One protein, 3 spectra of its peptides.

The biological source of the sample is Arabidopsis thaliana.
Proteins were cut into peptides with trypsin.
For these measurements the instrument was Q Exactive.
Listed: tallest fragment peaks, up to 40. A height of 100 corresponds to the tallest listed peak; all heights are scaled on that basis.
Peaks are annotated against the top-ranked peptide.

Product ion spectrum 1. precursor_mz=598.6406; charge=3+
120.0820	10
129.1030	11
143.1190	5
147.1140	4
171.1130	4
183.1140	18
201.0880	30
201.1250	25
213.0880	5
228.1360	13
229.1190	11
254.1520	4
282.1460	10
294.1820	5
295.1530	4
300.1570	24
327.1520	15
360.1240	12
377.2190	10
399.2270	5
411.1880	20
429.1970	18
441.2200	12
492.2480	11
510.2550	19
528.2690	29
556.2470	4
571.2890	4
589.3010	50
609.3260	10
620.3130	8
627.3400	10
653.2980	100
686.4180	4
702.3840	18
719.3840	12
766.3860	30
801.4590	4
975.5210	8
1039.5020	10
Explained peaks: 120.08 -> F immonium | 129.10 -> y1-H2O | 143.12 -> int(VA-CO) | 147.11 -> y1 | 171.11 -> int(VA) | 201.09 -> int(AE) | 201.13 -> a2 | 213.09 -> int(PD) | 228.14 -> int(VQ) | 229.12 -> b2 | 282.15 -> b3-H2O | 294.18 -> y2 | 295.15 -> y5-CH4SO(2+) | 300.16 -> b3 | 327.15 -> y5(2+) | 360.12 -> int(PDM[Oxidation]) | 377.22 -> y3-CH4SO | 399.23 -> int(VAEV) | 411.19 -> b4-H2O | 429.20 -> b4 | 441.22 -> y3 | 492.25 -> y4-CH4SO | 510.26 -> b5-H2O | 528.27 -> b5 | 556.25 -> y4 | 589.30 -> y5-CH4SO | 609.33 -> b6-H2O | 627.34 -> b6 | 653.30 -> y5 | 702.38 -> y6-CH4SO | 766.39 -> y6 | 801.46 -> y7-CH4SO | 975.52 -> y9-CH4SO | 1039.50 -> y9
First choice: EVAEVVQSSVLPDM[Oxidation]FK
Estimated confidence: 99%
Other candidates: none in contention

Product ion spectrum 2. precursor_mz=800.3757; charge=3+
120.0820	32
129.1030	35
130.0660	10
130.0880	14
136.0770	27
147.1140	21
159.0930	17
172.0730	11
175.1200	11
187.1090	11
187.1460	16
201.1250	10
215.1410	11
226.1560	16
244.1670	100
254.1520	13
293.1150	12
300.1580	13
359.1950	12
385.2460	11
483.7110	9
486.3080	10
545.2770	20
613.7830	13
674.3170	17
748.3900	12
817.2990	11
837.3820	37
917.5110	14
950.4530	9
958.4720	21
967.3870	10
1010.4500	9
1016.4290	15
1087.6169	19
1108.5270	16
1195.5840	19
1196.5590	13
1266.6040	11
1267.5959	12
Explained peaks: 129.10 -> y1-H2O | 130.09 -> y1-NH3 | 136.08 -> Y immonium | 147.11 -> y1 | 159.09 -> W immonium | 172.07 -> b2 | 187.11 -> int(SV) | 187.15 -> int(TL-CO) | 201.13 -> int(LS) | 215.14 -> int(TL) | 226.16 -> y2-H2O | 244.17 -> y2 | 293.12 -> int(YE) | 359.20 -> y3 | 545.28 -> y4 | 674.32 -> y5 | 817.30 -> b7-NH3 | 837.38 -> y6 | 1016.43 -> b9-H2O | 1108.53 -> y9 | 1195.58 -> y10 | 1266.60 -> y11
First choice: GNSM[Oxidation]WNQLSVASGTLYEWDPK
Estimated confidence: 99%
Other candidates: none in contention

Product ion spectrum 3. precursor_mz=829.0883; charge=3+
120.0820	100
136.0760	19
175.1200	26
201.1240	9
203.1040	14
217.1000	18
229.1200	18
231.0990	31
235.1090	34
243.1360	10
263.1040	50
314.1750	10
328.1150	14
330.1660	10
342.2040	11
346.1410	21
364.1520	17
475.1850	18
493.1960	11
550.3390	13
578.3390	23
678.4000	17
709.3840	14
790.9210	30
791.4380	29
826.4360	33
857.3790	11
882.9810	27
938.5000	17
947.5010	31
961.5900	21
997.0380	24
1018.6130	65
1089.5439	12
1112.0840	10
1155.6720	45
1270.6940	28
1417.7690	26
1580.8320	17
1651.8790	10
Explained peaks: 120.08 -> F immonium | 136.08 -> Y immonium | 175.12 -> y1 | 201.12 -> int(EV-CO) | 203.10 -> int(TE-CO) | 229.12 -> int(EV) | 231.10 -> int(TE) | 235.11 -> a2 | 243.14 -> int(EL) | 263.10 -> b2 | 314.18 -> int(ELA) | 330.17 -> int(TEV) | 342.20 -> int(VEL) | 346.14 -> b3-H2O | 364.15 -> b3 | 475.19 -> b4-H2O | 493.20 -> b4 | 550.34 -> y4 | 578.34 -> y10(2+) | 678.40 -> y5 | 709.38 -> y12(2+) | 790.92 -> y13(2+) | 826.44 -> y14(2+) | 882.98 -> y15(2+) | 938.50 -> y16-H2O(2+) | 947.50 -> y16(2+) | 961.59 -> y8 | 997.04 -> y17(2+) | 1018.61 -> y9 | 1112.08 -> y19(2+) | 1155.67 -> y10 | 1270.69 -> y11 | 1417.77 -> y12 | 1580.83 -> y13 | 1651.88 -> y14
First choice: FDTEVELAYFDHGGILQYVIR
Estimated confidence: 99%
Other candidates: none in contention

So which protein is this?
Aconitate hydratase 1 (ACO1, Q42560).

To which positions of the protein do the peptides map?
EVAEVVQSSVLPDMFK (599-614), GNSMWNQLSVASGTLYEWDPK (623-643), FDTEVELAYFDHGGILQYVIR (873-893).

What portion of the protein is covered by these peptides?
Coverage by residue: 58 of 898 (6%).